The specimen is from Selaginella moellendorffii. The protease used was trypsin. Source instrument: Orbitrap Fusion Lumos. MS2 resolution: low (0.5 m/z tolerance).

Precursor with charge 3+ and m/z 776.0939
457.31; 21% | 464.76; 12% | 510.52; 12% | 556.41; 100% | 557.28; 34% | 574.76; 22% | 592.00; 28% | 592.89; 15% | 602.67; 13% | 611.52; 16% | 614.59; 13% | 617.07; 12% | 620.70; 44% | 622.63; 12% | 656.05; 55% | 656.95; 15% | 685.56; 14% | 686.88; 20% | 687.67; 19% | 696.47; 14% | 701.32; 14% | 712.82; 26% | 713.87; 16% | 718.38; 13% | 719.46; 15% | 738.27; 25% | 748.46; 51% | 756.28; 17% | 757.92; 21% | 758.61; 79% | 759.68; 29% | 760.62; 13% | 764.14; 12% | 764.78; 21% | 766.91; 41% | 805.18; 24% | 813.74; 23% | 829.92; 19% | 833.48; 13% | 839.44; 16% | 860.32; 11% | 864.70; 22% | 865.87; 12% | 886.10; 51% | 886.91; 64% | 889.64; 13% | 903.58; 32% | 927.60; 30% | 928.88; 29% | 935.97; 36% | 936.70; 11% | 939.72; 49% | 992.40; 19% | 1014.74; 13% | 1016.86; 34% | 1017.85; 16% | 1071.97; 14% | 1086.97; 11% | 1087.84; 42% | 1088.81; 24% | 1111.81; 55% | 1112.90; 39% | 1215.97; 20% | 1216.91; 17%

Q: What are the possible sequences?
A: DDLLVYLALAGAPSPDLINLSR (confidence 0.99)

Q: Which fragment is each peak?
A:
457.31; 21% b4 | 464.76; 12% ? | 510.52; 12% ? | 556.41; 100% b5 | 557.28; 34% b5 M+1 | 574.76; 22% ? | 592.00; 28% y11^2 | 592.89; 15% ? | 602.67; 13% y5 | 611.52; 16% ? | 614.59; 13% ? | 617.07; 12% ? | 620.70; 44% y12^2 | 622.63; 12% ? | 656.05; 55% y13^2 | 656.95; 15% ? | 685.56; 14% ? | 686.88; 20% ? | 687.67; 19% ? | 696.47; 14% ? | 701.32; 14% ? | 712.82; 26% y14^2 | 713.87; 16% ? | 718.38; 13% ? | 719.46; 15% b6 | 738.27; 25% ? | 748.46; 51% ? | 756.28; 17% ? | 757.92; 21% ? | 758.61; 79% ? | 759.68; 29% ? | 760.62; 13% ? | 764.14; 12% ? | 764.78; 21% ? | 766.91; 41% ? | 805.18; 24% ? | 813.74; 23% ? | 829.92; 19% ? | 833.48; 13% ? | 839.44; 16% ? | 860.32; 11% ? | 864.70; 22% ? | 865.87; 12% ? | 886.10; 51% y17^2 | 886.91; 64% ? | 889.64; 13% ? | 903.58; 32% b8 | 927.60; 30% y8 | 928.88; 29% ? | 935.97; 36% y18^2 | 936.70; 11% ? | 939.72; 49% ? | 992.40; 19% y19^2 | 1014.74; 13% y9 | 1016.86; 34% b9 | 1017.85; 16% b9 M+1 | 1071.97; 14% ? | 1086.97; 11% ? | 1087.84; 42% b10 | 1088.81; 24% b10 M+1 | 1111.81; 55% y10 | 1112.90; 39% y10 M+1 | 1215.97; 20% b12 | 1216.91; 17% b12 M+1

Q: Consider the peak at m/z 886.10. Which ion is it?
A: You are looking at y17^2 at m/z 886.10, which corresponds to the last 17 residues (YLALAGAPSPDLINLSR), charge 2+.

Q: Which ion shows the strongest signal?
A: The ion b5 accounts for m/z 556.41: the first 5 residues (DDLLV), charge 1+.

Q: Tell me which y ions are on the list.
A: y5, y8, y9, y10, y11, y12, y13, y14, y17, y18 and y19.

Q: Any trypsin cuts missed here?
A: Missed cleavages: none.